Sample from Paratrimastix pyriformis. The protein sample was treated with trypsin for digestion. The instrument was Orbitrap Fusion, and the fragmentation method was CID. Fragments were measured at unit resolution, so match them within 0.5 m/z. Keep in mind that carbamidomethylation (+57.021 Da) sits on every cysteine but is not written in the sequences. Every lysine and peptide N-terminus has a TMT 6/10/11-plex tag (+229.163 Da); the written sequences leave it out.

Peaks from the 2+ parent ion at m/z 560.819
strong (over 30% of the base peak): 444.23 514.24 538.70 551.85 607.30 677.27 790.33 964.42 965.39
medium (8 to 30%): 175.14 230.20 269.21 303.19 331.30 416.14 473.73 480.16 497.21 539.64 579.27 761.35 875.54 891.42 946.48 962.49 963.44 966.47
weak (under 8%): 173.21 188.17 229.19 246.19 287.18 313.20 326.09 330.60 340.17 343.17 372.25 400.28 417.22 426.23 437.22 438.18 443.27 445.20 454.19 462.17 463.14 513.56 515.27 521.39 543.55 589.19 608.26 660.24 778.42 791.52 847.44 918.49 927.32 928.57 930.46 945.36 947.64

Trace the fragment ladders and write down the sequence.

Neutral mass 1119.623 Da (precursor m/z 560.819, 2+).

y ions read from the C-terminal end; the starting point is water plus a proton (19.018):
y1 175.14: +156.12 = R
y2 246.19: +71.05 = A
y 514.24: +268.05 = possibly H + M
y 677.27: +163.03 = Y
y 790.33: +113.06 = L/I
Step from the last y ion to MH+: 330.30 = T with the terminal +229.16

b ladder, read from the N-terminal end, beginning with a proton (1.007):
b1 331.30: +330.29 = T with the terminal +229.16
b2 444.23: +112.93 = L/I
b3 607.30: +163.07 = Y
b5 761.35: +154.05 = possibly G + P
b6 875.54: +114.19 = N
b7 946.48: +70.94 = A
What is left from the last b ion to MH+ less water: 156.14 = R

The steps fix TLY<154.05>NAR, where a mass stands for residues that they leave open. Each L may be isoleucine.

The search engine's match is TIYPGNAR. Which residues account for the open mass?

154.05 Da is PG, whose residues add up to 154.074.
The peptide's calculated mass is 1119.624 Da.

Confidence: near certain
Marked peaks:
* 607.30 = b3
* 551.85 = p-18^2
* 677.27 = y6
* 790.33 = y7
* 514.24 = y5
* 444.23 = b2
* 331.30 = b1
* 875.54 = b6
* 946.48 = b7
* 761.35 = b5
* 497.21 = y5-17
* 416.14 = a2
* 175.14 = y1
* 579.27 = a3
* 303.19 = a1
* 426.23 = b2-18
* 608.26 = b3 iso1
* 918.49 = a7
* 660.24 = y6-17
* 343.17 = y3-17
* 947.64 = b7 iso1
* 847.44 = a6
* 791.52 = y7 iso1
* 515.27 = y5 iso1
* 445.20 = b2 iso1
* 246.19 = y2